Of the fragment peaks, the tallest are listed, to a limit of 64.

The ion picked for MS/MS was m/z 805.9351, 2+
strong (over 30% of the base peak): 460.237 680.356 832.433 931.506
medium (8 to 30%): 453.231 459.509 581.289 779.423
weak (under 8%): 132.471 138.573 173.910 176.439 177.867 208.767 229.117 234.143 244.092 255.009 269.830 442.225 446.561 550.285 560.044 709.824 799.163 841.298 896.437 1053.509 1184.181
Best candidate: [Gln->pyro-Glu]-QLIDQVVSTALPESK 0.90
Calculated mass: 1609.8563 Da | Mass error: -0.4 ppm | Explained intensity: 76% | Neutral mass: 1609.856 Da | Stretches of unproven order: Q1-D4, S8-L11, P12-E13, S14-K15
Peak annotations: y(4) = 460.237 | y(8) = 832.433 | y(9) = 931.506 | b(6) = 680.356 | b(5) = 581.289 | b(7) = 779.423 | b(4) = 453.231 | y(2) = 234.143 | DQ internal = 244.092 | y(4)-H2O = 442.225 | ID internal = 229.117

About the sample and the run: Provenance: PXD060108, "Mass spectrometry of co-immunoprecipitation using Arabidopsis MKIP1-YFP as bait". Sample origin: Arabidopsis thaliana. Co-immunoprecipitation with anti-YFP beads coupled to shotgun proteomics was used to identify proteins bound to the plastid protein MKIP1 in Arabidopsis lines expressing MKIP1-YFP, with untransformed wild-type (Col-0) plants as controls. Three independent experiments with multiple replicate plants were analysed separately. The sample: strain: Col-0; extract: anti-YFP co-immunoprecipitate. Protein cleavage by trypsin. Instrument used: Q Exactive. Where isotope peaks gave a fragment's charge, it was converted to its singly charged m/z.